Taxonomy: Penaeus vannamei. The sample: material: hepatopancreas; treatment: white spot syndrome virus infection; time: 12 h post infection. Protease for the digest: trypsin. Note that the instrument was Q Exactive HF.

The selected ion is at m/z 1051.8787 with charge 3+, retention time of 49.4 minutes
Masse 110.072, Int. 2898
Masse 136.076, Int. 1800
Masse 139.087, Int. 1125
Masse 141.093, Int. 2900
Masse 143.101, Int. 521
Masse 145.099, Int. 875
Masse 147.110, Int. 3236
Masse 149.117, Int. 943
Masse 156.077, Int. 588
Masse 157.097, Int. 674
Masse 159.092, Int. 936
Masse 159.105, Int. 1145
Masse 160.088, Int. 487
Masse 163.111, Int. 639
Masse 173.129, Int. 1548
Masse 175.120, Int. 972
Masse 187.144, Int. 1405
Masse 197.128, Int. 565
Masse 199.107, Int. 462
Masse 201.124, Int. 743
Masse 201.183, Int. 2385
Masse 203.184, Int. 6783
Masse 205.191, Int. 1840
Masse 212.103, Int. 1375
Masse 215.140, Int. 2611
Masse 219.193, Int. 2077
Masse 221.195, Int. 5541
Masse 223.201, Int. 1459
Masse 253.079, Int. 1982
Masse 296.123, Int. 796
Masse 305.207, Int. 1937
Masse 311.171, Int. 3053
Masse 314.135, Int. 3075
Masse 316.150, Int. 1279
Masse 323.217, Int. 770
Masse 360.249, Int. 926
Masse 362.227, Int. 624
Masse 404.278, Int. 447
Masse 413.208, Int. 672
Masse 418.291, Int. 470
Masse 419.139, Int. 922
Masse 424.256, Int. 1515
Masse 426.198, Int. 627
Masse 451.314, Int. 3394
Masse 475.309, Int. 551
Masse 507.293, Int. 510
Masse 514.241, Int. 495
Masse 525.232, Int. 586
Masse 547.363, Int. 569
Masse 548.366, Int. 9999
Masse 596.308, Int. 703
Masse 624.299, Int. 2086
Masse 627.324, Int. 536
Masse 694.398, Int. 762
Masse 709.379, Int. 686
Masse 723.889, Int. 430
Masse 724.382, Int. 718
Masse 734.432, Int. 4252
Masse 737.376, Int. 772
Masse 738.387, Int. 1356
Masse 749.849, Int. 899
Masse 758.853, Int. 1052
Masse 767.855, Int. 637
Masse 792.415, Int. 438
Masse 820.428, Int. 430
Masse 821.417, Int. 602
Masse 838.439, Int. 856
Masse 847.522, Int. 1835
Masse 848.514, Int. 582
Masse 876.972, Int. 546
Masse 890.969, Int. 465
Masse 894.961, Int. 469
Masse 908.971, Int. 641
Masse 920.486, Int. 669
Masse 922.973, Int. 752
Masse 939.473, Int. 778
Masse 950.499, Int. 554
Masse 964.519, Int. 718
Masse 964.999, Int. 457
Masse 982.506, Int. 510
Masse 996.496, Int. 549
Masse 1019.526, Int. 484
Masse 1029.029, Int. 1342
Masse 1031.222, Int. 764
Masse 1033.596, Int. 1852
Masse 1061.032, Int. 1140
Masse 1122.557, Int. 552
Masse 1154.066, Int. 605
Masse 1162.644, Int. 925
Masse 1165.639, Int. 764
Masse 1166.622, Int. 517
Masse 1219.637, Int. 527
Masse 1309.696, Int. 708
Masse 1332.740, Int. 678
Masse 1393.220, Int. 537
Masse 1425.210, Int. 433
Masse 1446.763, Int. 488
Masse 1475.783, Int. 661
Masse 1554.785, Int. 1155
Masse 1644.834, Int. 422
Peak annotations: 110.07 = imm H | 159.09 = imm W | 173.13 = a2 | 201.12 = b2 | 316.15 = b3 | 424.26 = y5 2+ | 451.31 = y1 | 548.37 = y2 | 723.89 = y9 2+ | 734.43 = y4 | 847.52 = y5 | 922.97 = b14 2+ | 996.50 = b15 2+ | 1033.60 = b7 | 1061.03 = b16 2+ | 1154.07 = b17 2+ | 1162.64 = y7 | 1219.64 = b9 | 1309.70 = y8 | 1332.74 = b10 | 1446.76 = y9 | 1644.83 = y11-CH4SO
Potential peptides: {"TVDLGDK[+304.2054]GEIIM[+15.9949]DHFEWLGEPK[+304.2054]": 0.98}
Modified residues: an iTRAQ 8-plex tag on K7, oxidation on M12 and an iTRAQ 8-plex tag on K22; Explained intensity: 30%; Bonds covered: 13 of 21; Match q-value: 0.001; Protein: Endoribonuclease-like protein (C7M84_000958, A0A423TV46); Position in protein: 274-295; Measured neutral mass: 3152.614 Da; Order taken from the database: T1-V2, L4-K7, G8-E9, I11-D13, G19-E20